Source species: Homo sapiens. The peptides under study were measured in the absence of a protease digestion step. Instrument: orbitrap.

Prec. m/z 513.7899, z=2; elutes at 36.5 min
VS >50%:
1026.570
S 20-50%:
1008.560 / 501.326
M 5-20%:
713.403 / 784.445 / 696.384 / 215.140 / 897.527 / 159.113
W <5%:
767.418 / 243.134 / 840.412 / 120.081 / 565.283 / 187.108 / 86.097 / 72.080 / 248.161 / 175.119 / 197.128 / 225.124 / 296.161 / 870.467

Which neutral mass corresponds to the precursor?
That works out to 1025.565 Da: (m/z − 1.00728) × 2.

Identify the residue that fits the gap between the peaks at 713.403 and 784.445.
Delta = 71.042; match: alanine (A) (residue mass 71.037).

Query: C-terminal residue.
Arginine, symbol R.

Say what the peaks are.
L/I immonium 86.097
y1 175.119
a2 215.140
b2-18 225.124
b2 243.134
b3-18 296.161
y4 501.326
y6-17 696.384
y6 713.403
y7-17 767.418
y7 784.445
y8 897.527
precursor 1026.570

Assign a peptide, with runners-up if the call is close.
EIAPDIRGR
Posterior probability: 99%
Runners-up: none close

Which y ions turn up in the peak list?
y1, y4, y6, y7 and y8.

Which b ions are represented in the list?
b2.

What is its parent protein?
Protein RRP5 homolog (PDCD11, Q14690), residues 1169 to 1177.